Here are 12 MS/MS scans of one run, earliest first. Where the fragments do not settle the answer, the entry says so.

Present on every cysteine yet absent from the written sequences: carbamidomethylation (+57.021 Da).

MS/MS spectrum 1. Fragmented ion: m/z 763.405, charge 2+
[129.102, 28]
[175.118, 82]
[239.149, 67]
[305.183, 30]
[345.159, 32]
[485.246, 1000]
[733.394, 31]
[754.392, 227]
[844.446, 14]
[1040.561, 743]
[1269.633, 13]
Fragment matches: 175.118 -> y1, 239.149 -> b2-NH3, 485.246 -> b4, 754.392 -> p-NH3(2+), 844.446 -> y7, 1040.561 -> y9, 1269.633 -> y11
Best hit: VRNDPVLYAHANR as its M+1 isotope
Reliability: probable, 90%
Other possibilities: none found
Formula: C66H105N23O19
Theoretical neutral mass: 1523.7957 Da
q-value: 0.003
Neutral mass: 1524.795 Da (M+1 peak)
Stretches of unproven order: V1-R2, N3-D4, P5-V6, L7-N12

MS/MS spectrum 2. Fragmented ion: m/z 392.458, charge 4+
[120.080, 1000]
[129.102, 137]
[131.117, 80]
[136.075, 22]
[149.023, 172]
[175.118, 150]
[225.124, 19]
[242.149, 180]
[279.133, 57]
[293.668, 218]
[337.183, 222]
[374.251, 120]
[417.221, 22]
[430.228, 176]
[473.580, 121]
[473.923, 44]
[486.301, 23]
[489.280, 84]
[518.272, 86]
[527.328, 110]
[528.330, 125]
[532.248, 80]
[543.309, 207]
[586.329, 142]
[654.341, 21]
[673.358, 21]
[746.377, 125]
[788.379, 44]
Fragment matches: 120.080 -> immonium F, 136.075 -> immonium Y, 175.118 -> y1, 225.124 -> y6(3+), 293.668 -> y5(2+), 337.183 -> y6(2+), 374.251 -> y3, 417.221 -> RPY internal, 473.580 -> y12(3+), 489.280 -> y4, 518.272 -> TRPY internal, 586.329 -> y5, 673.358 -> y6, 788.379 -> y7
Best hit: FTRPYIDSPDKAR as its M+1 isotope
Reliability: secure, 99%
Other possibilities: none found
Formula: C70H108N20O21
Theoretical neutral mass: 1564.7998 Da
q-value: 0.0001
Neutral mass: 1565.803 Da (M+1 peak)
Stretches of unproven order: T2-I6, K11-A12

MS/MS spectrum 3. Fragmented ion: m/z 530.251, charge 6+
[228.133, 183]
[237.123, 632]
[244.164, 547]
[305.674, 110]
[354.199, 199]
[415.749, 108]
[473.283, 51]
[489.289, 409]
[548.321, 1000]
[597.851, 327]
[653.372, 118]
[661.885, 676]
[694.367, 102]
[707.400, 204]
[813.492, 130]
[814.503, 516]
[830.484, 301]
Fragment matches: 305.674 -> y5(2+), 354.199 -> y6(2+), 473.283 -> y4, 707.400 -> y6
Best hit: GHNGGGGVDFFKPHETTNAEGNASSPHNLAR as its M+1 isotope
Reliability: uncertain, 50%
Other possibilities: GHN[Deamidated]GGGGVDFFKPHETTNAEGNASSPHNLAR [outside chance, 5%]
Neutral mass: 3175.462 Da (M+1 peak)

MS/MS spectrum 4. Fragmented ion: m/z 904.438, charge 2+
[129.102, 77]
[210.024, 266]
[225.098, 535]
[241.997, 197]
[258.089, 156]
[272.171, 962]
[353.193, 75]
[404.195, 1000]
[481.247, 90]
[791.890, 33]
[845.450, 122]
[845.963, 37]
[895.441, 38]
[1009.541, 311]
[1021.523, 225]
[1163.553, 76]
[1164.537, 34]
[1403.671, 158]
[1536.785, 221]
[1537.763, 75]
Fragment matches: 129.102 -> y1-H2O, 225.098 -> b2, 258.089 -> PC internal, 353.193 -> b3, 404.195 -> y3, 481.247 -> b4, 791.890 -> y13(2+), 895.441 -> p-NH3(2+), 1163.553 -> y10, 1403.671 -> b12
Best hit: SHKQYAFWNGALPCK as its M+1 isotope
Reliability: probable, 90%
Other possibilities: none found
Formula: C83H119N23O21S
Theoretical neutral mass: 1805.8672 Da
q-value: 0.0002
Neutral mass: 1806.861 Da (M+1 peak)
Stretches of unproven order: S1-H2, A6-L12, P13-K15

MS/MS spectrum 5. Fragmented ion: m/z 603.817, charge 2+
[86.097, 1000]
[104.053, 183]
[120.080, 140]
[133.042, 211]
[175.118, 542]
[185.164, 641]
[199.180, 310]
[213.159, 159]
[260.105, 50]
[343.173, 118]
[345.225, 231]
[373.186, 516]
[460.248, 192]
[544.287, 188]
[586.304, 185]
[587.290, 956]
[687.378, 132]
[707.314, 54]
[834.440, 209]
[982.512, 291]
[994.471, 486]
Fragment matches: 86.097 -> immonium L/I, 120.080 -> immonium F, 133.042 -> immonium C(cam), 175.118 -> y1, 185.164 -> a2, 213.159 -> b2, 260.105 -> VC internal, 345.225 -> y3, 373.186 -> b3, 460.248 -> y4, 687.378 -> y6, 834.440 -> y7, 994.471 -> y8
Best hit: IVCFNIN[Deamidated]GLR
Reliability: secure, 98%
Other possibilities: none found
Formula: C53H87N15O15S
Theoretical neutral mass: 1205.6227 Da
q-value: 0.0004
Neutral mass: 1205.619 Da
Stretches of unproven order: I1-V2, N5-I6, G8-L9

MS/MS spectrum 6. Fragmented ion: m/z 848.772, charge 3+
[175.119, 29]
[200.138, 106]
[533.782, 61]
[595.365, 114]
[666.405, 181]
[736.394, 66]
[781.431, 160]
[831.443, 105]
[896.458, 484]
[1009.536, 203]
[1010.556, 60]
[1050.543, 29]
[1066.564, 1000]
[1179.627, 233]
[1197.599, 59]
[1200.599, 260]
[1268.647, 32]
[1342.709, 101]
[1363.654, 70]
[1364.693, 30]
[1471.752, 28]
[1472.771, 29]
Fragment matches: 175.119 -> y1, 533.782 -> y10(2+), 595.365 -> y5, 666.405 -> y6, 781.431 -> y7, 896.458 -> y8, 1009.536 -> y9, 1066.564 -> y10, 1200.599 -> b11, 1342.709 -> y12, 1363.654 -> b12, 1471.752 -> y13
Best hit: NKGVQMLNSVEYLGIDDAGLHIR as its M+2 isotope
Reliability: probable, 85%
Other possibilities: none found
Formula: C110H180N32O35S
Theoretical neutral mass: 2541.3010 Da
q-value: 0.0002
Neutral mass: 2543.294 Da (M+2 peak)
Stretches of unproven order: N1-V10, G19-I22

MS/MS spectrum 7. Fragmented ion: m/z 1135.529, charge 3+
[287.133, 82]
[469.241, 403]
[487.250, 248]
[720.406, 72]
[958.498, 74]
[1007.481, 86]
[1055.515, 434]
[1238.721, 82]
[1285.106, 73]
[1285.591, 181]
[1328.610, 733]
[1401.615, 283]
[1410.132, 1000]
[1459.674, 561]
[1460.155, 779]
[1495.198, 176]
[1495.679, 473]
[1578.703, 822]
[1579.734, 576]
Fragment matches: 469.241 -> b5-H2O, 487.250 -> b5, 720.406 -> y6, 1055.515 -> y18(2+), 1285.106 -> y22(2+), 1328.610 -> y23(2+), 1401.615 -> y24-NH3(2+), 1410.132 -> y24(2+), 1459.674 -> y25(2+), 1495.198 -> y26(2+)
Best hit: SLSQAVYSTENN[Deamidated]GHFGLNYEAYTHFTSPIR
Reliability: favoured, 80%
Other possibilities: SLSQAVYSTEN[Deamidated]NGHFGLNYEAYTHFTSPIR [outside chance, 5%]
Neutral mass: 3403.565 Da

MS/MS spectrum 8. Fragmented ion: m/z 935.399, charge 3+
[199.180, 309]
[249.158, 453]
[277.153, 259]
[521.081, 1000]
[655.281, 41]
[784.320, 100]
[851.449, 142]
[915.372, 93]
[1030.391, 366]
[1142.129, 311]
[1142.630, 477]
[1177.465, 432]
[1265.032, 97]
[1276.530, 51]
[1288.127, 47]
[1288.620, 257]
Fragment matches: 249.158 -> a2, 277.153 -> b2, 655.281 -> y6, 784.320 -> y7, 915.372 -> y8, 1030.391 -> y9, 1177.465 -> y10, 1276.530 -> y11
Best hit: YLIGDDEHGWGEGVVFN[Deamidated]MEGGCYAK
Reliability: probable, 90%
Other possibilities: none found
Formula: C124H174N30O41S2
Theoretical neutral mass: 2803.1894 Da
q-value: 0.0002
Neutral mass: 2803.175 Da
Stretches of unproven order: Y1-L2, I3-V14, G20-K25

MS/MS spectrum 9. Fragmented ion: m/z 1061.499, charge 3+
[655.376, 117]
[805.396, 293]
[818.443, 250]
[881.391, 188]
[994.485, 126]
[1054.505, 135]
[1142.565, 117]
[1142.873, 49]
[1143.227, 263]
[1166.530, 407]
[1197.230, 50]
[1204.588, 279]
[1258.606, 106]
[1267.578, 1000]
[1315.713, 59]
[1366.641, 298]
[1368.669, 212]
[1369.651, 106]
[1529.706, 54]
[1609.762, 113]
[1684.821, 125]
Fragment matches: 881.391 -> y7, 994.485 -> y8, 1166.530 -> y10, 1204.588 -> b10, 1267.578 -> y11, 1366.641 -> y12, 1529.706 -> y13
Best hit: IKIEQFDCAVFNGEYVTGDIDEAYLDR as its M+2 isotope
Reliability: favoured, 75%
Other possibilities: IKIEQFDCAVFN[Deamidated]GEYVTGDIDEAYLDR as its M+1 isotope [outside chance, 15%]
Neutral mass: 3181.475 Da (M+2 peak)

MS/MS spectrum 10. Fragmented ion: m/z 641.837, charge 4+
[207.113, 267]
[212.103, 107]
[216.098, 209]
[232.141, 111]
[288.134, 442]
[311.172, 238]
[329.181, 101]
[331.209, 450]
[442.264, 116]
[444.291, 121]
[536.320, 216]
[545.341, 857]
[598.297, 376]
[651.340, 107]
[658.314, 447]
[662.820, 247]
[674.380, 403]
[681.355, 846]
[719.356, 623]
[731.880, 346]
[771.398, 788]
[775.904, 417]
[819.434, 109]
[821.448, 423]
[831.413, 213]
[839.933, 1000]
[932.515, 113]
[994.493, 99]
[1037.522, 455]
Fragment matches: 232.141 -> y2, 719.356 -> b13(2+), 771.398 -> y7, 775.904 -> b14(2+), 831.413 -> b15-NH3(2+), 839.933 -> b15(2+), 932.515 -> y17-H2O(2+)
Best hit: VMYLSSQNLKSADIQLEPAELGR as its M+2 isotope
Reliability: uncertain, 60%
Other possibilities: none found
Neutral mass: 2563.319 Da (M+2 peak)

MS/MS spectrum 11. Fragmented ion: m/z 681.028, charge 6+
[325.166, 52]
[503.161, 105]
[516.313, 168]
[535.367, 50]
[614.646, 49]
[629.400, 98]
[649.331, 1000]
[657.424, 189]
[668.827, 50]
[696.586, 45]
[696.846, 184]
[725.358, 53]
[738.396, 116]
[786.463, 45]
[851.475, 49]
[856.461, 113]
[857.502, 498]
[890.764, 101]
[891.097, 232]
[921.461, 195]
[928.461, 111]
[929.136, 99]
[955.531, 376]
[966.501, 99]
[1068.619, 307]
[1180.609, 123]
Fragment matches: 325.166 -> y5(2+), 649.331 -> y5, 725.358 -> b7-H2O, 856.461 -> b8, 929.136 -> y25(3+), 955.531 -> b9, 1068.619 -> b10
Best hit: MTSTPKPLVLIILDGFGHSEIPEHN[Deamidated]AIFAAKTPVYDR as its M+2 isotope
Reliability: uncertain, 40%
Other possibilities: MTSTPKPLVLIILDGFGHSEIPEHNAIFAAKTPVYDR as its M+3 isotope [outside chance, 20%]
Neutral mass: 4080.124 Da (M+2 peak)

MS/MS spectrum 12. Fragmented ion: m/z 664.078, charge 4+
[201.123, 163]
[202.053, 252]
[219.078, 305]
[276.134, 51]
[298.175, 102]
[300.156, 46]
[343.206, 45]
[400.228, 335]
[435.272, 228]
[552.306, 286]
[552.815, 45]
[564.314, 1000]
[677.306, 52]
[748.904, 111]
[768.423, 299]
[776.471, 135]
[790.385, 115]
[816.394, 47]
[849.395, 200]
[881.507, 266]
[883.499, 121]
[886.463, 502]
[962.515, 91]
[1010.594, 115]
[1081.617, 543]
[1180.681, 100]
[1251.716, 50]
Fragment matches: 298.175 -> b3-H2O, 300.156 -> LAD internal, 435.272 -> y3, 564.314 -> y4, 776.471 -> y6, 962.515 -> y8
Best hit: TTLADVAGCDEAKEEVGELVEFLR as its M+2 isotope
Reliability: uncertain, 60%
Other possibilities: none found
Neutral mass: 2652.283 Da (M+2 peak)

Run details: The sample was prepared from Pseudomonas putida KT2440. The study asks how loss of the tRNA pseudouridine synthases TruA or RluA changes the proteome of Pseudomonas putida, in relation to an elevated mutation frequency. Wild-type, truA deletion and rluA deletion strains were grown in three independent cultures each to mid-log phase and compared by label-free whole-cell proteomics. Conditions of this sample: strain: PaW85 (KT2440 isogenic); material: whole cells; genotype: rluA deletion; medium: M9 glucose + casamino acids; time: mid-log phase. The peptides result from digestion with trypsin. The instrument was LTQ Orbitrap XL.